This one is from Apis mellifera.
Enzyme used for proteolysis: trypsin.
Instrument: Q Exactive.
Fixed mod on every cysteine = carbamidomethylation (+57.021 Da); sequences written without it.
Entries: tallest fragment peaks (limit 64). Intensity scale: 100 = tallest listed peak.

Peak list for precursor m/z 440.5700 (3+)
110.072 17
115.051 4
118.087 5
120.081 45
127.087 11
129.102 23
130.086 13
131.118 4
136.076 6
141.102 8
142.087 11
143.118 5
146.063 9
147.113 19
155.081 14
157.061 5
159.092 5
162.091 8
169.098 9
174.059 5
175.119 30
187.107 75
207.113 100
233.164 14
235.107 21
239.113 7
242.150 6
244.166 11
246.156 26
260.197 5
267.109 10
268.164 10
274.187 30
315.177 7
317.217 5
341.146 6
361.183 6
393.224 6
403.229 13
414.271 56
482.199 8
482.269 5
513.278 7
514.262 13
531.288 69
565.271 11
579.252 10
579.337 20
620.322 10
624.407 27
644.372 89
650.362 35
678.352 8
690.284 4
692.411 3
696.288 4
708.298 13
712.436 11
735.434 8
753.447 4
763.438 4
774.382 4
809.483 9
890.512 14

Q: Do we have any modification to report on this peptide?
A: No, there is none to report.

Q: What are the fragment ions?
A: 147.113: y(1), 260.197: y(2), 317.217: y(3), 414.271: y(4), 624.407: y(6), 753.447: y(7), 890.512: y(8), 696.288: b(6), 129.102: y(1)-H2O, 130.086: y(1)-NH3, 735.434: y(7)-H2O, 187.107: a(2), 268.164: int. LPG, 482.199: int. NTHE, 110.072: imm H

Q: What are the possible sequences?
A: DVNTHEPLPGIK
Posterior probability: 99%
Close rivals: n/a